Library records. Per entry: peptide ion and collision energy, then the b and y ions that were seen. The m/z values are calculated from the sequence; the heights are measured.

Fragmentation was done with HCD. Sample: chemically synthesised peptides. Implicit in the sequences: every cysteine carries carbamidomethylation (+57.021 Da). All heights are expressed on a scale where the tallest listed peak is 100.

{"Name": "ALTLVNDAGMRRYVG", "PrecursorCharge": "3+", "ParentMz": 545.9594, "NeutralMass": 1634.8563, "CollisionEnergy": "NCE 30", "mz_values": [175.11,185.13,286.18,399.26,419.72,455.24,512.75,569.77,619.31,675.85,726.37,782.92,909.47], "intensity_values": [1,16,6,1,1,24,2,19,57,35,100,2,1], "ann": ["y2","b2","b3","b4","y7^2+","y8^2+","y9^2+","y10^2+","y11^2+","y12^2+","y13^2+","y14^2+","y8"]}

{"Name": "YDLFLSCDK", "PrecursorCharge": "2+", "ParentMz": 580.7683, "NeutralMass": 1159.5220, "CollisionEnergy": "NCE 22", "mz_values": [147.11,262.14,279.10,385.18,392.18,422.17,441.72,499.24,509.20,539.25,622.29,652.33,739.37,769.35,882.44,899.40,997.47,1014.42], "intensity_values": [2,3,84,1,52,10,19,1,66,20,95,12,2,100,86,1,25,1], "ann": ["y1","y2","b2","y6^2+","b3","y3","y7^2+","y8^2+","y4","b4","y5","b5","b6","y6","y7","b7","y8","b8"]}

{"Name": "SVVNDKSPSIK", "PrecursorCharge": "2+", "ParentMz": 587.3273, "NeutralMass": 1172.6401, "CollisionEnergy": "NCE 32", "mz_values": [147.11,187.11,260.20,286.18,347.23,387.72,400.22,444.28,444.74,494.28,515.25,531.31,543.81,643.34,659.41,730.37,774.44,888.48,914.46,987.55,1027.54], "intensity_values": [27,76,9,15,2,2,2,40,38,100,6,30,9,2,25,11,30,78,12,71,8], "ann": ["y1","b2","y2","b3","y3","y7^2+","b4","y4","y8^2+","y9^2+","b5","y5","y10^2+","b6","y6","b7","y7","y8","b9","y9","b10"]}

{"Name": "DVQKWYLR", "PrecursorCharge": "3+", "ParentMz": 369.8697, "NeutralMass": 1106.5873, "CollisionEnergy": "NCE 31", "mz_values": [175.12,215.10,288.20,319.18,343.16,383.22,451.27,637.35,657.34,765.44], "intensity_values": [43,9,44,1,3,7,68,100,2,8], "ann": ["y1","b2","y2","y4^2+","b3","y5^2+","y3","y4","b5","y5"]}